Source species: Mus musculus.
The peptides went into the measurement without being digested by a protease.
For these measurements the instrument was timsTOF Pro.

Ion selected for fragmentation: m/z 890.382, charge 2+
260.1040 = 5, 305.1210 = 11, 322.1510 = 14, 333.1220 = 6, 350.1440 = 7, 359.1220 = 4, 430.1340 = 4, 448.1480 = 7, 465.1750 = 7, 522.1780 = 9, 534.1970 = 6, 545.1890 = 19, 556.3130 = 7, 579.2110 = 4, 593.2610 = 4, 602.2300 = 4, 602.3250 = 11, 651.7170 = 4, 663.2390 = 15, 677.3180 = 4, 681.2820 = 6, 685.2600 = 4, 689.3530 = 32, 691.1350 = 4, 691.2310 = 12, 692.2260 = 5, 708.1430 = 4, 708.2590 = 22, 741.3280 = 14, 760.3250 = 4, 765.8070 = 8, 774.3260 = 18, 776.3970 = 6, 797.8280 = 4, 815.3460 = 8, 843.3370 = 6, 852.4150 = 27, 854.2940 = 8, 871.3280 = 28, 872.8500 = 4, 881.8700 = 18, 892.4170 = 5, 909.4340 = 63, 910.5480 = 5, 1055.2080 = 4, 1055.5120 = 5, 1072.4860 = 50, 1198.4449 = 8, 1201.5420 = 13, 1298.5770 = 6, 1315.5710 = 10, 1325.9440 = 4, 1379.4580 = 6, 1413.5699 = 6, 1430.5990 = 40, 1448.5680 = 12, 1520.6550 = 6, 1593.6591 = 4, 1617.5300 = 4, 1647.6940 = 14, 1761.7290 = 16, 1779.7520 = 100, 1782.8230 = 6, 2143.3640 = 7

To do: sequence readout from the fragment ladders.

Converting the precursor at m/z 890.382 (2+) to neutral mass gives 1778.749 Da.

y ladder as read from the C-terminus, with water plus a proton (19.018) as the base:
y(n) 602.3250: +583.3072 = an unread stretch
y(n) 689.3530: +87.0280 = S
y(n) 852.4150: +163.0620 = Y
y(n) 909.4340: +57.0190 = G
y(n) 1072.4860: +163.0520 = Y
y(n) 1201.5420: +129.0560 = E
y(n) 1315.5710: +114.0290 = N
y(n) 1430.5990: +115.0280 = D
y(n) 1593.6591: +163.0601 = Y
From the final y ion to the whole peptide (MH+): 186.10 = W

b ladder, starting at 1.007 for a proton, read from the N-terminus:
b2 350.1440: +349.1367 = a gap (could be W + Y, in either order)
b3 465.1750: +115.0310 = D
b4 579.2110: +114.0360 = N
b5 708.2590: +129.0480 = E
b6 871.3280: +163.0690 = Y

That gives WYDNEYGYS[583.3072 Da]; these steps do not settle the rest.

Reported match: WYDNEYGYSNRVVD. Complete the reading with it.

The gap of 583.3072 is NRVVD, calculated 583.308.
The whole peptide comes to 1778.754 Da, against 1778.749 measured.

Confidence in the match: very high
Marked peaks: 322.1510: a2; 350.1440: b2; 465.1750: b3; 522.1780: YDNE internal; 579.2110: b4; 602.3250: y5; 689.3530: y6; 691.2310: b5-NH3; 708.2590: b5; 765.8070: b12-NH3++; 774.3260: b12++; 815.3460: b13-NH3++; 852.4150: y7; 854.2940: b6-NH3; 871.3280: b6; 881.8700: prec-NH3++; 892.4170: y8-NH3; 909.4340: y8; 1072.4860: y9; 1201.5420: y10; 1298.5770: y11-NH3; 1315.5710: y11; 1413.5699: y12-NH3; 1430.5990: y12; 1448.5680: b11; 1593.6591: y13; 1779.7520: prec